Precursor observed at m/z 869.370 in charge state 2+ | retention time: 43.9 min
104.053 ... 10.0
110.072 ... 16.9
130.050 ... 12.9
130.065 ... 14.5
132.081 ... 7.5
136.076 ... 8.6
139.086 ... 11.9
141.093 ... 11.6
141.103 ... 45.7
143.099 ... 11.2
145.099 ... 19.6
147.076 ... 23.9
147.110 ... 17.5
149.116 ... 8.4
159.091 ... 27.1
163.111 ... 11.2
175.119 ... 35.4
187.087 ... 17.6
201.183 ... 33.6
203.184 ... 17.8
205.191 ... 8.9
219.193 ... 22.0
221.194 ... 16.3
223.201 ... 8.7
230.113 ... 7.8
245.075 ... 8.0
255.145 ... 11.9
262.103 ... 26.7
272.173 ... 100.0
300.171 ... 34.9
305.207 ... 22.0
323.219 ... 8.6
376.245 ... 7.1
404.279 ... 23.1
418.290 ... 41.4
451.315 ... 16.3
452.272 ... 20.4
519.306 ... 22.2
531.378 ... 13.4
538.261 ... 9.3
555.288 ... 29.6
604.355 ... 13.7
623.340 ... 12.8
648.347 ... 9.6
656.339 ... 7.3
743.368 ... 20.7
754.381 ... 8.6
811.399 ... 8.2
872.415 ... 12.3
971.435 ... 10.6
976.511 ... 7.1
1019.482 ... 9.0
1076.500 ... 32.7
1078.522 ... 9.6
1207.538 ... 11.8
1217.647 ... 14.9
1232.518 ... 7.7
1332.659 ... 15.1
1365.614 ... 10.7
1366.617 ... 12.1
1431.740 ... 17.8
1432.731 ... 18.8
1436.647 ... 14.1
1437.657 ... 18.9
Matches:
#1 (itraq8)-FGNMGC(cam)M(ox)GGLMDQ 85%
#2 other 15%
Theoretical neutral mass: 1736.7297 Da | Matched intensity: 13% | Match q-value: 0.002 | Precursor neutral mass: 1736.725 Da | Cleavage: one end was not made by the enzyme
Peak assignments: 147.076 (y1); 262.103 (y2); 452.272 (b1); 623.340 (b3); 754.381 (b4); 811.399 (b5); 971.435 (b6); 1232.518 (b9); 130.050 (y1-NH3); 245.075 (y2-NH3); 104.053 (Imm-M)

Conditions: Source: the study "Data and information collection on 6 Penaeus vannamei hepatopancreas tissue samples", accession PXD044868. This sample is of Penaeus vannamei origin. Conditions of this sample: material: hepatopancreas; treatment: white spot syndrome virus infection; time: 12 h post infection. Digestion of the proteins employed trypsin. The mass spectrometer used for acquisition was Q Exactive HF.